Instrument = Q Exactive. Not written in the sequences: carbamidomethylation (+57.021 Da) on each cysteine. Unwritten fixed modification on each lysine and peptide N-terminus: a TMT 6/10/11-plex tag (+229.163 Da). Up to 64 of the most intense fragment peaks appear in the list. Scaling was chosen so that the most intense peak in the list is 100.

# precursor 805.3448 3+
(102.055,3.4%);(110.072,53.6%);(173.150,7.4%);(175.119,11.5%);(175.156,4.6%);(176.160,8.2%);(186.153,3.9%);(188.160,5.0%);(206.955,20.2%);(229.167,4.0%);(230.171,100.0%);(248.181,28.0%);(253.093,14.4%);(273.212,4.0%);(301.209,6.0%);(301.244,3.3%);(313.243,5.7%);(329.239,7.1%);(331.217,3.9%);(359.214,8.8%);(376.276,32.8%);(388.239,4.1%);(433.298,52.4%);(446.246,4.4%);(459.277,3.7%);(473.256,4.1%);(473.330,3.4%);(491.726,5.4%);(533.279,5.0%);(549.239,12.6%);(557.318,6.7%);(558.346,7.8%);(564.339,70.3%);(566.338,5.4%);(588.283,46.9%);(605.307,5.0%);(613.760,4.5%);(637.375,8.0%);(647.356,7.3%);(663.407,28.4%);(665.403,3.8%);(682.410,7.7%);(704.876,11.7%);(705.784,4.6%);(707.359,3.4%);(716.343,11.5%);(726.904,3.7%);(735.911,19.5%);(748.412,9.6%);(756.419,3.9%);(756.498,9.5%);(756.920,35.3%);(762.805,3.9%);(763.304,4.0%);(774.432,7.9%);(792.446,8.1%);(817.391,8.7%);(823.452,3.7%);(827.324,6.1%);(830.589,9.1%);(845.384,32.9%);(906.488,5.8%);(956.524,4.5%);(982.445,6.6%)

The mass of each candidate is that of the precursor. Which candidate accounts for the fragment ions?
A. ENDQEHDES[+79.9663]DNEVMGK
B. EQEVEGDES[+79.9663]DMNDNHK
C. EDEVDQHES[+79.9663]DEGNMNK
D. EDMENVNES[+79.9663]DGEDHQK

A

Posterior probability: 99%
Identified fragments:
102.055 → Imm-E
110.072 → Imm-H
230.171 → cleaved tag
253.093 → int HD
331.217 → a1
359.214 → b1
376.276 → y1
433.298 → y2
473.256 → b2
491.726 → b6^2
549.239 → b7^2
564.339 → y3
588.283 → b3
613.760 → b8^2
663.407 → y4
705.784 → b10-H3PO4^2
716.343 → b4
762.805 → b11-H3PO4^2
763.304 → b11-H3PO4^2 13C
774.432 → y5-H2O
792.446 → y5
817.391 → a5
827.324 → b12-H3PO4^2
845.384 → b5
906.488 → y6
982.445 → b6